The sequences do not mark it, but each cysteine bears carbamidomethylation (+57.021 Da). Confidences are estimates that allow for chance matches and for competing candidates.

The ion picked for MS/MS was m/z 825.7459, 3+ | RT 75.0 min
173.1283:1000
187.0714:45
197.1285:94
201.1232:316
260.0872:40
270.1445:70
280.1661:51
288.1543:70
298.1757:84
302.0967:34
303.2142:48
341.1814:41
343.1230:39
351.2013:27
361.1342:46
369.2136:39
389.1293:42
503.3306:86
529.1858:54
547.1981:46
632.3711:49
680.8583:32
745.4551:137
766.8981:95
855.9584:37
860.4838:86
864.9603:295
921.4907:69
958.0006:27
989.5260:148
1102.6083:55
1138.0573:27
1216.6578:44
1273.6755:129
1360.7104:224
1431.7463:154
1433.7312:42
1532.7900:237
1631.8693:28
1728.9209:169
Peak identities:
* 303.2142 = y2
* 503.3306 = y4
* 632.3711 = y5
* 745.4551 = y6
* 860.4838 = y7
* 989.5260 = y8
* 1102.6083 = y9
* 1216.6578 = y10
* 1273.6755 = y11
* 1360.7104 = y12
* 680.8583 = y12^2
* 1431.7463 = y13
* 1532.7900 = y14
* 766.8981 = y14^2
* 1631.8693 = y15
* 1728.9209 = y16
* 864.9603 = y16^2
* 958.0006 = y18^2
* 1138.0573 = y22^2
* 201.1232 = b2
* 288.1543 = b3
* 855.9584 = y16-H2O^2
* 270.1445 = b3-H2O
* 341.1814 = b4-H2O
* 173.1283 = a2
* 187.0714 = internal GE
* 197.1285 = internal PV
* 260.0872 = internal SDG
* 280.1661 = internal PVT-H2O
* 298.1757 = internal PVT
* 302.0967 = internal DGE
* 361.1342 = internal SASD
* 369.2136 = internal PVTA
* 389.1293 = internal SDGE
First choice: TVSASDGEPVTASGNIEDLESIRK
Confidence in the match: high, 99%
Calculated monoisotopic mass: 2474.2136 Da
Error: +0.9 ppm
Bonds covered: 17 of 23
Neutral mass: 2474.216 Da

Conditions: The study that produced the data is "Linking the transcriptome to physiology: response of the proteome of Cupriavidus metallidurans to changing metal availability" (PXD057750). The sample derives from Cupriavidus metallidurans CH34. Sample conditions: medium: Tris-buffered mineral salt medium with sodium gluconate. Cleavage enzyme: trypsin. Fragmentation by HCD; spectra measured on Orbitrap Exploris 480.